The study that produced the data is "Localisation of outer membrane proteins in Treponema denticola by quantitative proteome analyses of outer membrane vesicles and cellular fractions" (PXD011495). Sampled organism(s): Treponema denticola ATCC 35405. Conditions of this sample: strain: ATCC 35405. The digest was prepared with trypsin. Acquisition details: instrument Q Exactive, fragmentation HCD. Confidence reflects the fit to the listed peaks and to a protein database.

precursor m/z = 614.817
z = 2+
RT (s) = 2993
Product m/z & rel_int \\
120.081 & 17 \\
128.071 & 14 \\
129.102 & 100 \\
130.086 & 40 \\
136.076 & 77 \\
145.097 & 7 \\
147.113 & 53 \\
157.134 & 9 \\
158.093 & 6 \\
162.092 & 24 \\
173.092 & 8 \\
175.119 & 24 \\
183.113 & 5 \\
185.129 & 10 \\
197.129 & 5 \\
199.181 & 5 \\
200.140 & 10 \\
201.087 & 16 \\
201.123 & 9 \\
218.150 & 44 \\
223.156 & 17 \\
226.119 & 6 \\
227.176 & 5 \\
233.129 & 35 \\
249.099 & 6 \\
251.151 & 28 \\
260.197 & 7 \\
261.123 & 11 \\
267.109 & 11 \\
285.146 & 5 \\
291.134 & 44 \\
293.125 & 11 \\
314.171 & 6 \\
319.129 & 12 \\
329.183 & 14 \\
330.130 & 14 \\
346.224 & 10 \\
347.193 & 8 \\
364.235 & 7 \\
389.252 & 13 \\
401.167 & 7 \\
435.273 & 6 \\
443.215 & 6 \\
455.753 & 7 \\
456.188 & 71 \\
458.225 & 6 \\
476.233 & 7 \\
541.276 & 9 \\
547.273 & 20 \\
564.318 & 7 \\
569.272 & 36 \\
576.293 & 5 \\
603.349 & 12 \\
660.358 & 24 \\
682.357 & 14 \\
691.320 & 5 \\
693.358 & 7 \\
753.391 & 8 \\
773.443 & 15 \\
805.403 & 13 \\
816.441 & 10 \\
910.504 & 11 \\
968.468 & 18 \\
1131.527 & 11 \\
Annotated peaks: 129.102 y1-H2O, 130.086 y1-NH3, 136.076 Imm-Y, 147.113 y1, 157.134 int(IA-CO), 162.092 a1, 173.092 int(AE-CO), 185.129 int(IA), 199.181 int(LI-CO), 200.140 y2-H2O, 201.087 int(AE), 201.123 y2-NH3, 218.150 y2, 223.156 int(HL-CO), 227.176 int(LI), 249.099 int(EH-H2O), 251.151 int(HL), 267.109 int(EH), 291.134 a2, 314.171 int(IAE), 319.129 b2, 329.183 y3-H2O, 330.130 int(AEE), 347.193 y3, 364.235 int(HLI), 401.167 int(AEEA), 435.273 int(HLIA), 443.215 int(IAEE), 455.753 y8 2+, 456.188 b3, 458.225 y4-H2O, 476.233 y4, 541.276 a4, 547.273 y5, 569.272 b4, 660.358 y6, 682.357 b5, 753.391 b6, 773.443 y7, 910.504 y8
Possible sequences:
- [+26.0157]-YEHLIAEEAK, probability 90%
Share of listed intensity explained: 76%; Taxon: Treponema denticola; Observed mass: 1227.619 Da; Order not shown by the fragments: Y1-E2